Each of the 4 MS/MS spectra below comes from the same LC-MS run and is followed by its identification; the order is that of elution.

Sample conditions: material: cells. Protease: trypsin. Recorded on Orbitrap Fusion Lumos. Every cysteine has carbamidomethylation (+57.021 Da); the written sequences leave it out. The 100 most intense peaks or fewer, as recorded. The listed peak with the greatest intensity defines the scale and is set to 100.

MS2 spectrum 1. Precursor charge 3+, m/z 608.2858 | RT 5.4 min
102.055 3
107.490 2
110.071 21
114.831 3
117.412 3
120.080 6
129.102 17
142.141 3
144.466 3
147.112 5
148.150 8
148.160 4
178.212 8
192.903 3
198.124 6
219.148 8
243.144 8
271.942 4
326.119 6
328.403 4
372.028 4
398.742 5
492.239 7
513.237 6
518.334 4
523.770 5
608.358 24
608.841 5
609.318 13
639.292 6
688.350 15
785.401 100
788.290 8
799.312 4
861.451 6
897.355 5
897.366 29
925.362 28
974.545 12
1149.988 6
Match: VFHEDCHIPPVESEK
Chance of being right: 0.99
Alternative assignments: none
Cleavages seen: 7 of 14
Fragment annotation:
ion	m/z
imm(E)	102.055
imm(H)	110.071
imm(F)	120.080
y1-H2O	129.102
y1	147.112
a2	219.148
y4	492.239
b4	513.237
PPVESE internal	639.292
y6	688.350
y7	785.401
b6	788.290
a7	897.366
b7	925.362

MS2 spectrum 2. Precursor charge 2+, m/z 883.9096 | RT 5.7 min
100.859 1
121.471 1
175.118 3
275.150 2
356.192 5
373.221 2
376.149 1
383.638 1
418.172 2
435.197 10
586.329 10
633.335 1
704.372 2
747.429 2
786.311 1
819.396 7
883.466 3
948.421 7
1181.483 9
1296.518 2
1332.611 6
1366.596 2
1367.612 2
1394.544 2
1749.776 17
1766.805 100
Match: RYDVVADCSDNVPTR
Chance of being right: 0.99
Alternative assignments: none
Cleavages seen: 7 of 14
Fragment annotation:
ion	m/z
y1	175.118
y3-NH3	356.192
y3	373.221
b3-NH3	418.172
b3	435.197
y5	586.329
b5	633.335
b6	704.372
b7	819.396
y8	948.421
b10	1181.483
y12	1332.611
precursor	1766.805

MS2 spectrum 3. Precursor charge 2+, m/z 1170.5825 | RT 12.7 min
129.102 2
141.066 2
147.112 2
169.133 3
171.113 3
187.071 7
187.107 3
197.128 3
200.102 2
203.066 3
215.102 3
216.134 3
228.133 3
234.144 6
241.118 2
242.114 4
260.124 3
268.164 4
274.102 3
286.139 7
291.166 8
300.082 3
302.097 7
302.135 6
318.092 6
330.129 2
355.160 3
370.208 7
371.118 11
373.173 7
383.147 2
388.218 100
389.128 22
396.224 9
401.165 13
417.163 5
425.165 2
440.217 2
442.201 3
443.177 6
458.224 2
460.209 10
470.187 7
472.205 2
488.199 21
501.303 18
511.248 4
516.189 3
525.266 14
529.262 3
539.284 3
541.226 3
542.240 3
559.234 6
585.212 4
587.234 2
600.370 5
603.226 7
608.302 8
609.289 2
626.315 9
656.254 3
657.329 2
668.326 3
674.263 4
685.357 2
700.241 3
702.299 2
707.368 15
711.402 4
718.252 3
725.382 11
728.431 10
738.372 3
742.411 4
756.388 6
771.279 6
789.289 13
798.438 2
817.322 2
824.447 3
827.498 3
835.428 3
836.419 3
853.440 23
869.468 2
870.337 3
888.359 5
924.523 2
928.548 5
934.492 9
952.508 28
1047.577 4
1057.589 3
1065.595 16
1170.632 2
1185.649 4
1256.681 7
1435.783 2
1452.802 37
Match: ADSDVADDVPVAQETVQVIPGSK
Chance of being right: 0.99
Alternative assignments: none
Cleavages seen: 20 of 22
Fragment annotation:
ion	m/z
y1-H2O	129.102
y1	147.112
VP-CO internal	169.133
VA internal	171.113
b2	187.071
DV-CO internal	187.107
VP internal	197.128
AQ internal	200.102
DS internal	203.066
DV internal	215.102
y2-H2O	216.134
VQ internal	228.133
y2	234.144
PGS internal	242.114
PVA internal	268.164
b3	274.102
DVA internal	286.139
y3	291.166
DSD-H2O internal	300.082
ADD internal	302.097
SDV internal	302.135
DSD internal	318.092
DDV internal	330.129
y4-H2O	370.208
b4-H2O	371.118
SDVA internal	373.173
y4	388.218
b4	389.128
PVAQ internal	396.224
DVAD internal	401.165
DSDV internal	417.163
QETV internal	458.224
b5-H2O	470.187
b5	488.199
y5	501.303
PVAQE internal	525.266
b6-H2O	541.226
b6	559.234
y6	600.370
PVAQET internal	626.315
b7-H2O	656.254
b7	674.263
y7-NH3	711.402
y7	728.431
b8-H2O	771.279
b8	789.289
y8	827.498
b9	888.359
y9	928.548
y10	1057.589
y11	1185.649
y12	1256.681
y14-NH3	1435.783
y14	1452.802

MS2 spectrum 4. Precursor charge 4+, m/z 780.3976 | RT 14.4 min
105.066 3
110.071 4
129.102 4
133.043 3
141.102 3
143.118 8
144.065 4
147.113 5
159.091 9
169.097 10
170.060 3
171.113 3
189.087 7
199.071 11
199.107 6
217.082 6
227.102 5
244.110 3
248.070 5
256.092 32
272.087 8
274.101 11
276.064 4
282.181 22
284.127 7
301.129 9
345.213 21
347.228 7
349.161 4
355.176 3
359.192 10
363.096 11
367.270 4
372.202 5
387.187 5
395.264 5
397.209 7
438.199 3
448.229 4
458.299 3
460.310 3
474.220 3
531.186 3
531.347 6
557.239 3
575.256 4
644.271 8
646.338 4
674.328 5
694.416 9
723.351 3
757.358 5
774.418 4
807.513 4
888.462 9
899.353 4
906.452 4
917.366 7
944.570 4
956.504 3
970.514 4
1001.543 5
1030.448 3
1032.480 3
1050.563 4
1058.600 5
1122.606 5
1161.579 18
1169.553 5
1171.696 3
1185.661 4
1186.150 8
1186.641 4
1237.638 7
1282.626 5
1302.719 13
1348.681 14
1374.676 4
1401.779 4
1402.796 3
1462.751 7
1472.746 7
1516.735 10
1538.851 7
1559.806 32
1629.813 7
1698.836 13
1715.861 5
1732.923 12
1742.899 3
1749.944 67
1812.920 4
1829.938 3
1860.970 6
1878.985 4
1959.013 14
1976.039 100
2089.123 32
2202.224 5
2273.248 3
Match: DTGISCDPALLPEPNHVMLNHLYALSIK
Chance of being right: 0.99
Alternative assignments: none
Cleavages seen: 21 of 27
Fragment annotation:
ion	m/z
imm(H)	110.071
y1-H2O	129.102
imm(C(cam))	133.043
PA-CO internal	141.102
GI-CO internal	143.118
y1	147.113
PA internal	169.097
GI internal	171.113
a2	189.087
b2-H2O	199.071
PE-CO internal	199.107
b2	217.082
PE internal	227.102
SC internal	248.070
b3-H2O	256.092
b3	274.101
CD internal	276.064
PAL internal	282.181
y3	347.228
PNH internal	349.161
a4	359.192
SCD internal	363.096
b4	387.187
PALL internal	395.264
DPAL internal	397.209
PEPN internal	438.199
PNHV internal	448.229
y4	460.310
b5	474.220
y5	531.347
PEPNH internal	575.256
PEPNHV internal	674.328
y6	694.416
b9-H2O	899.353
b9	917.366
b10	1030.448
y9	1058.600
y10	1171.696
y21²⁺	1185.661
y11	1302.719
y12	1401.779
y13	1538.851
y15-NH3	1732.923
y15	1749.944
y16-H2O	1860.970
y16	1878.985
y17-NH3	1959.013
y17	1976.039
y18	2089.123
y19	2202.224
y20	2273.248